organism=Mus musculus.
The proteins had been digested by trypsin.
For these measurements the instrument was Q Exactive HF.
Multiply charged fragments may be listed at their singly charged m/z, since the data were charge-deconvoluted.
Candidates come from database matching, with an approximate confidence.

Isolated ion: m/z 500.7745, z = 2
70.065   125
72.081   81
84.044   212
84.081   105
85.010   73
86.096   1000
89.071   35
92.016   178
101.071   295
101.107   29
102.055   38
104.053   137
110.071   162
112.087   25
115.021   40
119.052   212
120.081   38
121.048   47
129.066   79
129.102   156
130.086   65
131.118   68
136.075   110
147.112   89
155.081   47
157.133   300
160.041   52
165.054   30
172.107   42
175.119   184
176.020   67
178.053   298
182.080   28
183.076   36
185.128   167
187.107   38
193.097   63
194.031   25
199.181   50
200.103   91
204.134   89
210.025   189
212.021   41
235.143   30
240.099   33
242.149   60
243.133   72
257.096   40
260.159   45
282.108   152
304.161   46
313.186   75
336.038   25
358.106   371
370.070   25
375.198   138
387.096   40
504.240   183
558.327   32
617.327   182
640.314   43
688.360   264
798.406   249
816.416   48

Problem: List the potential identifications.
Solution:
- LAQALEAER, high

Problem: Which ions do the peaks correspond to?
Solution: immonium E-H2O 84.044, immonium L/I 86.096, immonium Q 101.071, immonium E 102.055, immonium R-NH3 112.087, a2 157.133, y1 175.119, b2 185.128, y2 304.161, b3 313.186, y3 375.198, y4 504.240, y5 617.327, y6 688.360, y7-H2O 798.406, y7 816.416

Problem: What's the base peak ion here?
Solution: Ion immonium L/I is the peak at m/z 86.096: the immonium ion of leucine or isoleucine.